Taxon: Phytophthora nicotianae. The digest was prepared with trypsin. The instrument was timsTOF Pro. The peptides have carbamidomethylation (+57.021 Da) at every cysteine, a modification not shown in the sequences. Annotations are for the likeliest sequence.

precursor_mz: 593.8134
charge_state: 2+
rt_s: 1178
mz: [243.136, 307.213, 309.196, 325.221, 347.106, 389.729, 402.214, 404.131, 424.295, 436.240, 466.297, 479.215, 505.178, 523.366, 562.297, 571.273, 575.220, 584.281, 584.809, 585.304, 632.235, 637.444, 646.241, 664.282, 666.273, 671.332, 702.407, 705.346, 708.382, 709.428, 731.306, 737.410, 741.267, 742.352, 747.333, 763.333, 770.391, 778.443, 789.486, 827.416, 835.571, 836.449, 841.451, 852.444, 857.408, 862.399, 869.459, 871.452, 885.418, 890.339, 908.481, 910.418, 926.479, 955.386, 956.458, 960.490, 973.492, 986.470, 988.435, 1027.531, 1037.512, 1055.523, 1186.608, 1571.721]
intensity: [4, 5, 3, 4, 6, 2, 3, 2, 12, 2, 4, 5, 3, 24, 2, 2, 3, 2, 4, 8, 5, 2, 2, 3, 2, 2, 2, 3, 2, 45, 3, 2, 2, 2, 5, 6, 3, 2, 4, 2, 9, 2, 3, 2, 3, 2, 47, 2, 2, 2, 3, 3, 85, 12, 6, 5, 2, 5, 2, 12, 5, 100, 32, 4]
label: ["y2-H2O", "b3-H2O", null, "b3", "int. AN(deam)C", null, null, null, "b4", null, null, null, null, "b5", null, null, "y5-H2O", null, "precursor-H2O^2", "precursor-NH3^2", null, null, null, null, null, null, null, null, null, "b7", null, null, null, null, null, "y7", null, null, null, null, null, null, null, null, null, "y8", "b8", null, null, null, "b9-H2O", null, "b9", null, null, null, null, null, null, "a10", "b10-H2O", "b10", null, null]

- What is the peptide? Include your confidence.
  KPVVVAN(deam)CGEL
P(correct): 0.98

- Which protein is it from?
  Molybdenum cofactor sulfurase (AM587_10011408, A0A0W8C5L5), residues 1045 to 1055; number of other genes with the same peptide: 1.

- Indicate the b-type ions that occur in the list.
  b3, b4, b5, b7, b8, b9 and b10.

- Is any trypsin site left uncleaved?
  No.